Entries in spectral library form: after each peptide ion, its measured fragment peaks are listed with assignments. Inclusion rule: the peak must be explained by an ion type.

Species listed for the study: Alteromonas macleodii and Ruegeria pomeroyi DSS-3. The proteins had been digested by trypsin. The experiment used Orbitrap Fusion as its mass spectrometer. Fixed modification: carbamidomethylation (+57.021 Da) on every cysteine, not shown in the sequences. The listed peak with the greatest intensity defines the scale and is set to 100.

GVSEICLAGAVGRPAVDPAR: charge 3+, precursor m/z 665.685
{157.10, 12} (b2)
{169.10, 6} (int. PA)
{171.11, 5} (int. AV)
{175.12, 26} (y1)
{189.09, 6} (int. SE-CO)
{199.07, 5} (int. SE-H2O)
{217.08, 13} (int. SE)
{226.12, 8} (b3-H2O)
{244.13, 7} (b3)
{246.13, 6} (int. IC-CO)
{274.12, 6} (int. IC)
{326.18, 5} (y3-NH3)
{330.17, 5} (int. SEI)
{343.21, 100} (y3)
{355.16, 9} (b4-H2O)
{373.17, 8} (b4)
{583.33, 16} (y12^2+)
{618.84, 14} (y13^2+)
{675.38, 15} (y14^2+)
{725.40, 7} (y7)
{755.40, 28} (y15^2+)
{811.94, 13} (y16^2+)
{876.46, 5} (y17^2+)
{919.98, 12} (y18^2+)
Match confidence: 0.99